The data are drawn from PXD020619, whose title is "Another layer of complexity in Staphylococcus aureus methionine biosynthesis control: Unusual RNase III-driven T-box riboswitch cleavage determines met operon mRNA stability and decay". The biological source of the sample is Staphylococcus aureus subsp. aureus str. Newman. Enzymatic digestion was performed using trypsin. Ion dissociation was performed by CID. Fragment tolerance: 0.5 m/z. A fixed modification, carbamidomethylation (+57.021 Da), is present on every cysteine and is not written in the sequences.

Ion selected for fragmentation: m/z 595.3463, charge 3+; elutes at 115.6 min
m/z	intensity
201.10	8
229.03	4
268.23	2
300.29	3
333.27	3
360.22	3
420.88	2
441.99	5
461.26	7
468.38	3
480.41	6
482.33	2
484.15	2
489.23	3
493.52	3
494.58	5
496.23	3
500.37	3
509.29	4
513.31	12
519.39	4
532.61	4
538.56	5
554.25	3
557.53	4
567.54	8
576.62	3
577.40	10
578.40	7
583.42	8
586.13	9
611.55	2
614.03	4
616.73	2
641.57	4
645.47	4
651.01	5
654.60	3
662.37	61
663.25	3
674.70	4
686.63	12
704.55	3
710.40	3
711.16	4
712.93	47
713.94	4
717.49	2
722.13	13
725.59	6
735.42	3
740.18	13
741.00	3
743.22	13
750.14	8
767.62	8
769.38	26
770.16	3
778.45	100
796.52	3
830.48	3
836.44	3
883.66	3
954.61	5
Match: DIMTPLK(+8.01)PIGVDVEIK(+8.01)
Match confidence: firm, 99%
Chemical formula: C68[13C]12H138N14[15N]4O24S
Calculated monoisotopic mass: 1783.0136 Da
Explained intensity: 52%
Backbone bonds with an ion: 8 of 15
From protein: Uroporphyrinogen decarboxylase (hemE, A6QI15)
Protein's organism: Staphylococcus aureus
Precursor neutral mass: 1783.017 Da
Residues the ladder does not order: D1-I2, L6-I9, V11-D12, V13-E14, I15-K16
Annotated peaks:
| m/z | ion |
|---|---|
| 201.10 | a(2) |
| 229.03 | b(2) |
| 268.23 | y(2) |
| 360.22 | b(3) |
| 461.26 | b(4) |
| 496.23 | y(4) |
| 614.03 | y(11)²⁺ |
| 662.37 | y(12)²⁺ |
| 710.40 | y(6) |
| 712.93 | y(13)²⁺ |
| 767.62 | y(7) |
| 769.38 | y(14)-H2O²⁺ |
| 778.45 | y(14)²⁺ |